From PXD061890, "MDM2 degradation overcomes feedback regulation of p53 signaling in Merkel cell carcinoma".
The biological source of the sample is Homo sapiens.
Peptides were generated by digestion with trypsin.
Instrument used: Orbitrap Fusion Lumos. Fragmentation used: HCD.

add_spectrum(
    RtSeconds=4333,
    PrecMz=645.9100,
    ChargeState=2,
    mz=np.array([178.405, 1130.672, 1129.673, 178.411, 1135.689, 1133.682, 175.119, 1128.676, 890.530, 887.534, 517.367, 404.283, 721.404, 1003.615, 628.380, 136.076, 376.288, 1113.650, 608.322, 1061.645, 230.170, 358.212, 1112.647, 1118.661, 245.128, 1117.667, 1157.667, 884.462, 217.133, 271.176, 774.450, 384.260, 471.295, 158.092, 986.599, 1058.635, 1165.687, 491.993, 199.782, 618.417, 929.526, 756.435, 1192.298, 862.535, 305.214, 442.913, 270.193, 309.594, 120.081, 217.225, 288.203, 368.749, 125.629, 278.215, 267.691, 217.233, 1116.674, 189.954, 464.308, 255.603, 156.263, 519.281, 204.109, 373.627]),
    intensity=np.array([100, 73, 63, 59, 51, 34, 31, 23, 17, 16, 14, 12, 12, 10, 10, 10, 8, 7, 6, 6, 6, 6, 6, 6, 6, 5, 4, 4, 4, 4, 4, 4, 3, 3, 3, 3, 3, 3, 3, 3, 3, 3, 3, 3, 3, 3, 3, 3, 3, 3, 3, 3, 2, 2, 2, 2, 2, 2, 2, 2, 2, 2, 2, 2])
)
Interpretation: (+304.21)-VLEPFLLR
Confidence: 0.98
Modifications: a TMTpro tag on the N-terminus
Theoretical neutral mass: 1289.8032 Da
Error: +1.7 ppm
Source protein: Chromodomain-helicase-DNA-binding protein 2 (CHD2, O14647)
Taxon: Homo sapiens
Measured neutral mass: 1289.805 Da
Peaks accounted for:
175.119,y1
288.203,y2
774.450,y6
887.534,y7
404.283,b1
517.367,b2
890.530,b5
1003.615,b6
158.092,y1-NH3
270.193,y2-H2O
271.176,y2-NH3
384.260,y3-NH3
628.380,y5-NH3
756.435,y6-H2O
376.288,a1
618.417,a3
862.535,a5
358.212,internal PFL
471.295,internal PFLL
120.081,immonium F
305.214,cleaved tag